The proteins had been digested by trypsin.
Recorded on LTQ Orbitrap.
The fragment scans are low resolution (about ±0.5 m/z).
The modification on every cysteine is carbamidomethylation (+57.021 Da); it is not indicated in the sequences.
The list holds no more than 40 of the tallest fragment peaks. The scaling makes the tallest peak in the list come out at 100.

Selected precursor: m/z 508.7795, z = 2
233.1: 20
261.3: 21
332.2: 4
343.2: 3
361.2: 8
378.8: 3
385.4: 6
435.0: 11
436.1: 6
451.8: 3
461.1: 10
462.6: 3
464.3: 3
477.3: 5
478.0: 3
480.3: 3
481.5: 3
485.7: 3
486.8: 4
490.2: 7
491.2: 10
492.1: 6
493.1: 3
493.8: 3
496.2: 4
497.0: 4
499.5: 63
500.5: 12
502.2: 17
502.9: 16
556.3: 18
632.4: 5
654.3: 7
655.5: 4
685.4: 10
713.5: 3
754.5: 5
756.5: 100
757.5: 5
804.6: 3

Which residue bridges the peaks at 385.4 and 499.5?
Between the peaks lies a gap of 114.1, matching asparagine (N), for which the residue mass is 114.0.

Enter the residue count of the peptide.
It has 9 residues.

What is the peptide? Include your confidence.
FIAEGNPLR
Certainty: 99%

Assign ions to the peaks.
233.1: a(2)
261.3: b(2)
332.2: b(3)
385.4: y(3)
461.1: b(4)
499.5: y(4)
500.5: y(4) isotope
556.3: y(5)
632.4: b(6)
685.4: y(6)
756.5: y(7)
757.5: y(7) isotope

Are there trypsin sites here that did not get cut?
Zero.